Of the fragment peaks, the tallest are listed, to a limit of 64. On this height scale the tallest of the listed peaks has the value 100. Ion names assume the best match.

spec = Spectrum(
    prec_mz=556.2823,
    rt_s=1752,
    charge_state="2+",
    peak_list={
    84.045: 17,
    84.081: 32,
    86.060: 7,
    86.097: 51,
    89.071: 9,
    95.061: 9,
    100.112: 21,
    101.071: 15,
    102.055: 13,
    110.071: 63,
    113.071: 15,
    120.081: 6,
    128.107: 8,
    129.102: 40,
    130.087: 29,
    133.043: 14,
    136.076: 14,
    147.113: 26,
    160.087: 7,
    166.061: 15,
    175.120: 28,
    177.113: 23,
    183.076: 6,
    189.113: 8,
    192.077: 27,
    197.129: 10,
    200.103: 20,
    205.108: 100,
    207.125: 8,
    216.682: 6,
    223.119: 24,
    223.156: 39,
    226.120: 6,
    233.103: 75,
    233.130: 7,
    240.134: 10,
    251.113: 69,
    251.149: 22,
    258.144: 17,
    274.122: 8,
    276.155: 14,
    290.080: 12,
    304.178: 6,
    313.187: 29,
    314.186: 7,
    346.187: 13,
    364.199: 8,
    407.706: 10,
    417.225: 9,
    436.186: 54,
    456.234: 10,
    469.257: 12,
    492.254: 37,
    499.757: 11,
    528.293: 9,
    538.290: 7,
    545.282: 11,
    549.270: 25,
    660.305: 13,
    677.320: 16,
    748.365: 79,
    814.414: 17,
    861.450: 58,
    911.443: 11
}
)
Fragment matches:
- 84.05: immonium E-H2O
- 84.08: immonium K-NH3
- 86.06: a1
- 86.10: immonium L/I
- 101.07: immonium Q
- 102.06: immonium E
- 110.07: immonium H
- 129.10: y1-H2O
- 130.09: y1-NH3
- 133.04: immonium C(cam)
- 147.11: y1
- 200.10: internal-AQ
- 223.12: a2
- 223.16: internal-HI-CO
- 233.10: b2-H2O
- 251.11: b2
- 251.15: internal-HI
- 258.14: y2-H2O
- 274.12: internal-LC[Carbamidomethyl]
- 276.16: y2
- 290.08: internal-C[Carbamidomethyl]E
- 313.19: internal-IAQ
- 346.19: b3-H2O
- 364.20: b3
- 417.23: b4-H2O
- 436.19: y3
- 499.76: y8++
- 545.28: b5-H2O
- 549.27: y4
- 660.31: y5-NH3
- 748.37: y6
- 861.45: y7
Possible peptides:
#1 [Acetyl]-AHIAQLC[Carbamidomethyl]EK (prob. 85%)
Modified residues: acetylation on the N-terminus and carbamidomethylation on C7
Formula: C47H78N14O15S
Explained intensity: 66%
Bonds covered: 7 of 8
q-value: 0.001
Measured neutral mass: 1110.550 Da
Stretches of unproven order: A4-Q5

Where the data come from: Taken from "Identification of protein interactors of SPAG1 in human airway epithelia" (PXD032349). The sample material stems from Homo sapiens. Peptides were produced with trypsin as the protease. Mass spectrometer Q Exactive HF, fragmentation HCD.